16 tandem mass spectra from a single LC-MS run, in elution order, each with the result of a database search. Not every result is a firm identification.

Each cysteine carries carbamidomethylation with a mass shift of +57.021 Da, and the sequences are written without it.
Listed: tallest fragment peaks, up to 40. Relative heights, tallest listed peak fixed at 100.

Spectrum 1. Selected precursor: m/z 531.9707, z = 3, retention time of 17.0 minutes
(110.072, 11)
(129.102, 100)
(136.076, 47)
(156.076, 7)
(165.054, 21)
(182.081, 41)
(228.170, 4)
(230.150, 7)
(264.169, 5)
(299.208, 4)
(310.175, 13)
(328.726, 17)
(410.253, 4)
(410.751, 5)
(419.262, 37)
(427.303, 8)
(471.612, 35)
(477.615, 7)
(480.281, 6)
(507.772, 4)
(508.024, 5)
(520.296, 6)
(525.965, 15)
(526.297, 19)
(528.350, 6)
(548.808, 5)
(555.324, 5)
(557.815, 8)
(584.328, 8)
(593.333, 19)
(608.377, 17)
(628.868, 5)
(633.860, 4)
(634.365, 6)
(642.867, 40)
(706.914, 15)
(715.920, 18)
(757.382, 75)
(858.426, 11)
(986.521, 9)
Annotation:
182.081	y1
310.175	y2
480.281	y4
608.377	y5
419.262	y7 2+
520.296	y9 2+
555.324	b5
757.382	b7
858.426	b8
986.521	b9
557.815	b10 2+
593.333	b11 2+
642.867	b12 2+
706.914	b13 2+
410.253	y7-H2O 2+
410.751	y7-NH3 2+
548.808	b10-H2O 2+
584.328	b11-H2O 2+
633.860	b12-H2O 2+
525.965	p-H2O 3+
526.297	p-NH3 3+
228.170	int. VK
230.150	int. TK
299.208	int. KAV
427.303	int. KKAV
136.076	Y immonium
634.365	b12-H2O 2+ isotope
Best candidate: VERAVSDTKKAVKY
Match confidence: very strong
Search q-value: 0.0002

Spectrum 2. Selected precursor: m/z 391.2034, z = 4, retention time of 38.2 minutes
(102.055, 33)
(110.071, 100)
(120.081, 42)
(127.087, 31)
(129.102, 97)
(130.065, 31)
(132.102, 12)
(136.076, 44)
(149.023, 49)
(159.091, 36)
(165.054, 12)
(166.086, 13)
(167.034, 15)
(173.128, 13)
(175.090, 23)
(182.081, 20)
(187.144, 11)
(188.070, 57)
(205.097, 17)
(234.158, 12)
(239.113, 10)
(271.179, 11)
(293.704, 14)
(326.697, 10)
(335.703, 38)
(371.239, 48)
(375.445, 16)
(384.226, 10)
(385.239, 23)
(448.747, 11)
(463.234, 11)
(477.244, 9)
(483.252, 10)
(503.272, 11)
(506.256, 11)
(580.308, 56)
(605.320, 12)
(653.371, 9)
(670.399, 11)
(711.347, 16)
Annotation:
205.097	y1
670.399	b7
335.703	b7 2+
385.239	b8 2+
653.371	b7-NH3
326.697	b7-H2O 2+
102.055	E immonium
159.091	W immonium
Best candidate: KGRGITGVEDKESW
Match confidence: weak

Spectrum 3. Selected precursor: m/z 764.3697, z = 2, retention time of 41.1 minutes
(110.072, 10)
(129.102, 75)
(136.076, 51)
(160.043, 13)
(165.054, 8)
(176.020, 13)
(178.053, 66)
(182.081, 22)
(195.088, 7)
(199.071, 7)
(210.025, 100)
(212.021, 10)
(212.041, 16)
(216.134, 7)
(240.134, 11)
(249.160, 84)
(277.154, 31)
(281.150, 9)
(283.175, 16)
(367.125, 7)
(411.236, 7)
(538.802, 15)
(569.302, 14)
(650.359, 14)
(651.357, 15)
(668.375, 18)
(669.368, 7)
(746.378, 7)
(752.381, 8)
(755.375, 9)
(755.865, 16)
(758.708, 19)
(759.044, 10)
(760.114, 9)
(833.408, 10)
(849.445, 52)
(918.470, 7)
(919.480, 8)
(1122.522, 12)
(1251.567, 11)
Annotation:
182.081	y1
281.150	y2
752.381	y7
849.445	y8
1251.567	y12
277.154	b2
249.160	a2
755.375	p-H2O 2+
755.865	p-NH3 2+
283.175	int. PGK
411.236	int. PGKQ
569.302	int. PGKQGT
136.076	Y immonium
Best candidate: YIEGSEPGKQGTVY
Match confidence: strong
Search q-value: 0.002
Taxon: Homo sapiens

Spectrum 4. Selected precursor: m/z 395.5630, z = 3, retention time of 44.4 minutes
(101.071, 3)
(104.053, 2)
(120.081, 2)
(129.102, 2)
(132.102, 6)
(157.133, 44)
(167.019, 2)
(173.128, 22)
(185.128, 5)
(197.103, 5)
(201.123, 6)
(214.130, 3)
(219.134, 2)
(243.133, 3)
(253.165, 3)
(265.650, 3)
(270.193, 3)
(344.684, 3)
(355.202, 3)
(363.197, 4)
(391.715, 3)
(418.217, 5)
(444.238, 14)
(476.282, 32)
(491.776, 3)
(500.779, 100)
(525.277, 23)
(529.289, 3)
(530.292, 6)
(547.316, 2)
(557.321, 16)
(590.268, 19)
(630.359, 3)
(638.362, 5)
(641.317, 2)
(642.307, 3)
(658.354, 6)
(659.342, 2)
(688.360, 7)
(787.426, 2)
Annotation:
132.102	y1
219.134	y2
476.282	y4
688.360	y6
344.684	y6 2+
787.426	y7
500.779	y9 2+
557.321	y10 2+
185.128	b2
355.202	b7 2+
201.123	y2-H2O
491.776	y9-H2O 2+
157.133	a2
214.130	int. GR
Best candidate: AIGRVPDTRSL
Match confidence: very strong
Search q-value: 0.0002
Taxon: Homo sapiens

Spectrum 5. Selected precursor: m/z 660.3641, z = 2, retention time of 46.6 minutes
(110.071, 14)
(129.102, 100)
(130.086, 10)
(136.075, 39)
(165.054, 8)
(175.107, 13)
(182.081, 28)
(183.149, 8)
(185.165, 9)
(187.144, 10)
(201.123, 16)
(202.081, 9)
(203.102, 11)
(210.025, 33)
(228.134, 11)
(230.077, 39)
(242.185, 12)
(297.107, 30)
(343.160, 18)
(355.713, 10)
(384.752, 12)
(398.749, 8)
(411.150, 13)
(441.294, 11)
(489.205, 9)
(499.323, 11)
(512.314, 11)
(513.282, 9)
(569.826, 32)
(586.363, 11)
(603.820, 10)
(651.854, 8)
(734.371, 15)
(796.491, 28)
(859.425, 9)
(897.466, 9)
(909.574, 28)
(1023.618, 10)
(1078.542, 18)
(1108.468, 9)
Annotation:
182.081	y1
297.107	y2
411.150	y3
734.371	y6
1078.542	y9
603.820	y10 2+
242.185	b2
499.323	b4
796.491	b7
398.749	b7 2+
909.574	b8
1023.618	b9
512.314	b9 2+
569.826	b10 2+
651.854	p-NH3 2+
202.081	int. ND-CO
228.134	int. LN
230.077	int. ND
343.160	int. LND
136.075	Y immonium
Best candidate: IKKESPLLNDY
Match confidence: very strong
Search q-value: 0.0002
Taxon: Homo sapiens

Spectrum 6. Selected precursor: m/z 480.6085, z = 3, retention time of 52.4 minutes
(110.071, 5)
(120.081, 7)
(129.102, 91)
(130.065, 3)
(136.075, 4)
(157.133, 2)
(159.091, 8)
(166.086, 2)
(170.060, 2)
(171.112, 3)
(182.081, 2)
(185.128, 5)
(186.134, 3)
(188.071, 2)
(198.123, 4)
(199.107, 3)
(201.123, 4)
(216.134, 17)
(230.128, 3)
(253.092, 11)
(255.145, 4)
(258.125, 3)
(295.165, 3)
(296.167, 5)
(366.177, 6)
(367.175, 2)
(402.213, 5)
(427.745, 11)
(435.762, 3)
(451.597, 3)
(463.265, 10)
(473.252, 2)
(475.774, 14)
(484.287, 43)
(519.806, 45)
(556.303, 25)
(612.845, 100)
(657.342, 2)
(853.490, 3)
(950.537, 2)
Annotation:
435.762	y7 2+
484.287	y8 2+
519.806	y9 2+
612.845	y10 2+
451.597	y11 3+
216.134	b2
402.213	b3
473.252	b4
853.490	y7-NH3
950.537	y8-NH3
475.774	y8-NH3 2+
198.123	b2-H2O
199.107	b2-NH3
230.128	int. WA-CO
258.125	int. WA
159.091	W immonium
Best candidate: SKWAPPLERSRL
Match confidence: strong
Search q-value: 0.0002

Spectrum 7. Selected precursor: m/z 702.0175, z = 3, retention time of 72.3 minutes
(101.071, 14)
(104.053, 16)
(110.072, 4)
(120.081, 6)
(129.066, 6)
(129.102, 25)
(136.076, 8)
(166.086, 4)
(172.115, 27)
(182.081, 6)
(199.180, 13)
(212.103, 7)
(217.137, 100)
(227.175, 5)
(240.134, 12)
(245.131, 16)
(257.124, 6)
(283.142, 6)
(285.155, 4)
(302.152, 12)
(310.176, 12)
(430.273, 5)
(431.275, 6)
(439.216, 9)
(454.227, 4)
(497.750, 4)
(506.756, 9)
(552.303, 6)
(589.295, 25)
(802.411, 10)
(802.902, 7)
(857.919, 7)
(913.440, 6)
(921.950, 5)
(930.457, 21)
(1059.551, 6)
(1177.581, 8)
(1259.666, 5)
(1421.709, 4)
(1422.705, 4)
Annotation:
182.081	y1
310.176	y2
439.216	y3
552.303	y4
1059.551	y8
1259.666	y10
930.457	y16 2+
245.131	b2
302.152	b3
857.919	y14-NH3 2+
921.950	y16-NH3 2+
217.137	a2
129.066	int. GA
199.180	int. LI-CO
227.175	int. LI
257.124	int. GAQ
101.071	Q immonium
104.053	M immonium
110.072	H immonium
136.076	Y immonium
Best candidate: MIGAQTDQTVQEHLIEKY
Match confidence: very strong
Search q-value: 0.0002
Taxon: Homo sapiens

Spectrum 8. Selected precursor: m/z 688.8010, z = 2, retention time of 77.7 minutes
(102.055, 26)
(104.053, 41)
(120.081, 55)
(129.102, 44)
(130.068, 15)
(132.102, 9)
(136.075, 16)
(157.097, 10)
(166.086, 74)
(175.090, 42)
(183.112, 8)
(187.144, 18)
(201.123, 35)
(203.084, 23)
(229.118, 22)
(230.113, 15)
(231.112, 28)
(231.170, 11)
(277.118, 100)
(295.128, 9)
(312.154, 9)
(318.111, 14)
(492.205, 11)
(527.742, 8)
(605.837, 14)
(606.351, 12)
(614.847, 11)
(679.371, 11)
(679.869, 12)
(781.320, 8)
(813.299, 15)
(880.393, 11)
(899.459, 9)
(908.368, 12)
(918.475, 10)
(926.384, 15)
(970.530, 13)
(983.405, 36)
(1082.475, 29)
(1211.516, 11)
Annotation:
166.086	y1
295.128	y2
899.459	y8
203.084	b2
318.111	b3
813.299	b7
926.384	b8
983.405	b9
492.205	b9 2+
1082.475	b10
1211.516	b11
277.118	y2-H2O
908.368	b8-H2O
175.090	a2
129.102	int. GV-CO
157.097	int. GV
201.123	int. VE-CO
229.118	int. VE
102.055	E immonium
104.053	M immonium
120.081	F immonium
Best candidate: MADCPHTIGVEF
Match confidence: very strong
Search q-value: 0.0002
Taxon: Homo sapiens

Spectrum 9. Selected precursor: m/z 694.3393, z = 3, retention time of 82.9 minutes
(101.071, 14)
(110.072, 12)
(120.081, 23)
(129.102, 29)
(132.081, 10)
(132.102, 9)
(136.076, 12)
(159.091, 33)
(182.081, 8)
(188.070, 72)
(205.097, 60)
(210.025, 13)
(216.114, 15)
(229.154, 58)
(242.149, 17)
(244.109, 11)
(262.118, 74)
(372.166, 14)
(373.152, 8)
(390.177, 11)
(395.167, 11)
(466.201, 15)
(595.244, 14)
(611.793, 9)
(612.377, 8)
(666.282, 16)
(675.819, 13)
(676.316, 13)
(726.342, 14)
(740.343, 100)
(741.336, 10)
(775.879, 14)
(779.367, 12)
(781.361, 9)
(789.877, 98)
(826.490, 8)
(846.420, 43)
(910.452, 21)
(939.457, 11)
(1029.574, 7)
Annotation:
205.097	y1
262.118	y2
390.177	y3
395.167	b4
466.201	b5
595.244	b6
666.282	b7
779.367	b8
611.793	b12 2+
675.819	b13 2+
740.343	b14 2+
789.877	b15 2+
846.420	b16 2+
910.452	b17 2+
244.109	y2-H2O
372.166	y3-H2O
373.152	y3-NH3
781.361	b15-NH3 2+
101.071	a2
242.149	int. LQ
110.072	H immonium
159.091	W immonium
676.316	b13 2+ isotope
Best candidate: AGEHAEAIASREQEVLQGW
Match confidence: very strong
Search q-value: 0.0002
Taxon: Homo sapiens

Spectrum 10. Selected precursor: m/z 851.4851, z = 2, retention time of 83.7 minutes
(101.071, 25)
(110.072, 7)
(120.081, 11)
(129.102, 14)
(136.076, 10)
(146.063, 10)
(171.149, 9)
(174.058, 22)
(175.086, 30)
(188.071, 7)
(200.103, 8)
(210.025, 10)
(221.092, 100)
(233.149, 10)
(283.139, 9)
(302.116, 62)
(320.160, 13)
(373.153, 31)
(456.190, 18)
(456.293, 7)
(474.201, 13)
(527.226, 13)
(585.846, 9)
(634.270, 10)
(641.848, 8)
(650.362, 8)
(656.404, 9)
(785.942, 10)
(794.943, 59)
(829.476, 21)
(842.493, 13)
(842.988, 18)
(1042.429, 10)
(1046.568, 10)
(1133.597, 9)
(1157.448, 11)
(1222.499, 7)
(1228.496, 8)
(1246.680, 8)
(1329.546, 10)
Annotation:
233.149	y2
1046.568	y9
1133.597	y10
1246.680	y11
456.293	b4
656.404	b6
585.846	b10 2+
650.362	b11 2+
785.942	b14 2+
641.848	b11-NH3 2+
171.149	a2
842.493	p-H2O 2+
842.988	p-NH3 2+
120.081	F immonium
Best candidate: VVTRLSPNFREAVTL
Match confidence: very strong
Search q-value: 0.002
Taxon: Homo sapiens

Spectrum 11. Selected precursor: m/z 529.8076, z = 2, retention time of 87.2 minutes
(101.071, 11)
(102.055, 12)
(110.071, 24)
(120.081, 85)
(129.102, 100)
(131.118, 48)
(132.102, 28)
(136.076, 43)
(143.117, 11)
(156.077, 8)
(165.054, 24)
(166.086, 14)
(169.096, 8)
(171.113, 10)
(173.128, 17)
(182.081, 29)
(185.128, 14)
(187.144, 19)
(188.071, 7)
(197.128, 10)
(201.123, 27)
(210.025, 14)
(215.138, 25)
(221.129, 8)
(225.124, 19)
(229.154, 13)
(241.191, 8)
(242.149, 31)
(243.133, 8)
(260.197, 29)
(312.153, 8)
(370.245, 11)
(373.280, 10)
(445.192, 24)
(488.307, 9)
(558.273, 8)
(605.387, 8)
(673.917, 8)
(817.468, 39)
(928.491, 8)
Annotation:
132.102	y1
260.197	y2
373.280	y3
488.307	y4
817.468	y7
242.149	b2
928.491	y8-NH3
225.124	b2-NH3
312.153	b3-NH3
445.192	int. SIED
101.071	Q immonium
102.055	E immonium
Best candidate: LQSIEDIKL
Match confidence: very strong
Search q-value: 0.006
Taxon: Homo sapiens

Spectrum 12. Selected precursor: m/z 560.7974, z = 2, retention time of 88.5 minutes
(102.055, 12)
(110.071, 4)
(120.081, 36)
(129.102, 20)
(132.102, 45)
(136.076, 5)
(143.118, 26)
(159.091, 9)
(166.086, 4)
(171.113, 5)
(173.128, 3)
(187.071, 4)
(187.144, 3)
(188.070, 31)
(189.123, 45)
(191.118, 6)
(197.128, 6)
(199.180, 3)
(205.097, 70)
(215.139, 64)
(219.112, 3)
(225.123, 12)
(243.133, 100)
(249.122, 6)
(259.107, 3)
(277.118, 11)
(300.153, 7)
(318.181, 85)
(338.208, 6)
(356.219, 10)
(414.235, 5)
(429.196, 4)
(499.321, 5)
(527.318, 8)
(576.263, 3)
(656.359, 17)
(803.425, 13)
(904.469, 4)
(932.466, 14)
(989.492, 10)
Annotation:
132.102	y1
189.123	y2
414.235	b4
527.318	b5
656.359	b6
803.425	b7
932.466	b8
989.492	b9
171.113	y2-H2O
300.153	y3-H2O
576.263	y5-H2O
499.321	a5
429.196	int. GEIE
102.055	E immonium
120.081	F immonium
Best candidate: KVGEIEFEGL
Match confidence: very strong
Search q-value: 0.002
Taxon: Homo sapiens

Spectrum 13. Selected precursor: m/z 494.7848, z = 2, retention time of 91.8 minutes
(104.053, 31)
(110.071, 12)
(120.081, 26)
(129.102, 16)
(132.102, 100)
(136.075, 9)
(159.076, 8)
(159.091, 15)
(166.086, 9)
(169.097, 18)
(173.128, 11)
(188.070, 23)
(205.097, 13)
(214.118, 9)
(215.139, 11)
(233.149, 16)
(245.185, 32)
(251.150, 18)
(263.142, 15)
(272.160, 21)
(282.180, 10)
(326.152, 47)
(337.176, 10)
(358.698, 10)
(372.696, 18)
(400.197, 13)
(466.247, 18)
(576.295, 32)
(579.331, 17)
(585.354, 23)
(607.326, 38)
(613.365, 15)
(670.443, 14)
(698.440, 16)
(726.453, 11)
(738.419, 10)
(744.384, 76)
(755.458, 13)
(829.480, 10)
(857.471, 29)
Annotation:
132.102	y1
245.185	y2
738.419	y7
251.150	b2
576.295	b5
337.176	b6 2+
744.384	b7
372.696	b7 2+
857.471	b8
169.097	int. PA
282.180	int. PAL
326.152	int. PPM
607.326	int. PPMPAL
104.053	M immonium
110.071	H immonium
Best candidate: LHPPMPALL
Match confidence: very strong
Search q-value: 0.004
Taxon: Homo sapiens

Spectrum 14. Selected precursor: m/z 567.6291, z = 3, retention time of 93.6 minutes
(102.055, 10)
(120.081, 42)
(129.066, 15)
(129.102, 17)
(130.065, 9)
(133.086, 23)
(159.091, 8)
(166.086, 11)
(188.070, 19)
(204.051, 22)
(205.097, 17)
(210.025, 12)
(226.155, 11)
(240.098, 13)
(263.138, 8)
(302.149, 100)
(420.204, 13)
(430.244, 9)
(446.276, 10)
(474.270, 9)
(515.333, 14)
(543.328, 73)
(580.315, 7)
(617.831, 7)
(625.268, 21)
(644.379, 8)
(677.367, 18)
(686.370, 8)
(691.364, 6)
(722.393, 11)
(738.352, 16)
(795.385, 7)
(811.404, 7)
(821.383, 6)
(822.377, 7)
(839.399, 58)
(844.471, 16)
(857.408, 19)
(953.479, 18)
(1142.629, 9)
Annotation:
205.097	y1
302.149	y2
844.471	y7
722.393	y12 2+
857.408	b7
240.098	b2-H2O
625.268	b5-H2O
738.352	b6-H2O
839.399	b7-H2O
420.204	b7-H2O 2+
617.831	b11-H2O 2+
691.364	b12-H2O 2+
102.055	a1
226.155	int. PK
446.276	int. KIGF
543.328	int. PKIGF
120.081	F immonium
159.091	W immonium
Best candidate: EQNDRLTPKIGFPW
Match confidence: strong
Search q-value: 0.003
Taxon: Homo sapiens

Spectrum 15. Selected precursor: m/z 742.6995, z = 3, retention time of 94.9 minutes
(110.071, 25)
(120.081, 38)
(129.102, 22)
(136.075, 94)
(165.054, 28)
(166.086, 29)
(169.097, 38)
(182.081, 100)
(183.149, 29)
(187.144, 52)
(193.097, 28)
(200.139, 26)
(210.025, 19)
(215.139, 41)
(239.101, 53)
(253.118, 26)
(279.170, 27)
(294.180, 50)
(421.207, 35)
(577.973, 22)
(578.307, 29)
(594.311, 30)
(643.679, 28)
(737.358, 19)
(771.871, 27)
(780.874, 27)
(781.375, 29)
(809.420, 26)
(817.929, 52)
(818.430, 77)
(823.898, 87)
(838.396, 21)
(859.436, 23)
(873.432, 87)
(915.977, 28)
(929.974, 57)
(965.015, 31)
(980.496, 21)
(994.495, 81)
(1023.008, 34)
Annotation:
182.081	y1
239.101	y2
594.311	b10 2+
823.898	b14 2+
873.432	b15 2+
929.974	b16 2+
994.495	b17 2+
1023.008	b18 2+
120.081	F immonium
136.075	Y immonium
Best candidate: SLSFPIRRDDGSWEVIEGY
Match confidence: strong
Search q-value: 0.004

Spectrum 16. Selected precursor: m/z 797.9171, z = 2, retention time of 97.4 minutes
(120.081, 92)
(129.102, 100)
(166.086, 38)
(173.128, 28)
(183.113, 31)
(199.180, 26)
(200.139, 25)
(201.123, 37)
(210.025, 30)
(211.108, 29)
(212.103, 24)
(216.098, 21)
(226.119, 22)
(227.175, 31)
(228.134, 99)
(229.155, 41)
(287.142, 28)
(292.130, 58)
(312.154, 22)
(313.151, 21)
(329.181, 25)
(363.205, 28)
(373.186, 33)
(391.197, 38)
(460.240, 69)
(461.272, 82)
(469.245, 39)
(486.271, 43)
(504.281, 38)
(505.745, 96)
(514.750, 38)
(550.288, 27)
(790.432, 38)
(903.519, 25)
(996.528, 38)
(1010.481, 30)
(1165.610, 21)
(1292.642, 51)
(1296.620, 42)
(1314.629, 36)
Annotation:
461.272	y4
790.432	y7
903.519	y8
1165.610	y10
228.134	b2
329.181	b3
211.108	b2-NH3
312.154	b3-NH3
200.139	a2
120.081	F immonium
Best candidate: LNTTDFLDTIKSNL
Match confidence: strong
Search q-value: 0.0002
Taxon: Homo sapiens

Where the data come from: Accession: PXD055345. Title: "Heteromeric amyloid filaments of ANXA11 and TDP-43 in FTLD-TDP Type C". The sample derives from Homo sapiens. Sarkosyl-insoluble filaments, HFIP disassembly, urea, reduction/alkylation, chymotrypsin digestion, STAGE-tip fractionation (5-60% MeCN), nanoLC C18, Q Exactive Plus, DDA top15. Recorded for this sample: material: prefrontal cortex, sarkosyl-insoluble filament extract; clinical group: FTLD-TDP type C; extract: sarkosyl-insoluble, chymotrypsin digest; fraction: 2. Protein cleavage by chymotrypsin. Fragment spectra were generated by HCD and measured on Q Exactive Plus.